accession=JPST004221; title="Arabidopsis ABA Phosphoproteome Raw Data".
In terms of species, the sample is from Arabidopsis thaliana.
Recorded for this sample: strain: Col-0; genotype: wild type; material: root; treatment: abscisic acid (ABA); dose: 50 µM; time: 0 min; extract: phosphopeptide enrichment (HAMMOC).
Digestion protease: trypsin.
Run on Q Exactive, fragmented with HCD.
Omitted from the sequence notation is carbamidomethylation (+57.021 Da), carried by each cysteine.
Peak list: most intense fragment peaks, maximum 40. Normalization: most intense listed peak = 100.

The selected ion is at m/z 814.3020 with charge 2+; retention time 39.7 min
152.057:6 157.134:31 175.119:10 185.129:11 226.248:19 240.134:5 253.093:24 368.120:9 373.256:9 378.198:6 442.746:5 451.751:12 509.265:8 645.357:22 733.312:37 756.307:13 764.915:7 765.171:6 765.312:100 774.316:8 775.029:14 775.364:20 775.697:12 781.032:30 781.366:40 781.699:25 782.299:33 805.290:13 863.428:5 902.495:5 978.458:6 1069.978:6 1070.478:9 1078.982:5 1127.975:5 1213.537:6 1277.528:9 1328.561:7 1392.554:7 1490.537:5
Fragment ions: y1 +R (175.119) | y3 +VV (373.256) | y7 (863.428) | y8 +D (978.458) | y12 (1490.537) | b2 +HD (253.093) | b3 +D (368.120) | b6 +S(+79.97)DD (765.171) | y11-H3PO4 (1277.528) | y12-H3PO4 (1392.554) | p-H3PO4^2 (765.312) | p-CH4SO^2 (782.299) | p-H2O^2 (805.290)
Best match: HDDS(+79.97)DDEVM(+15.99)DVVR 0.99
Modified residues: phosphorylation on S4 and oxidation on M9; Elemental formula: C60H95N18O31PS; Theoretical neutral mass: 1626.5869 Da; Precursor error: +1.6 ppm; Intensity explained: 38%; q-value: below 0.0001; Species: Arabidopsis thaliana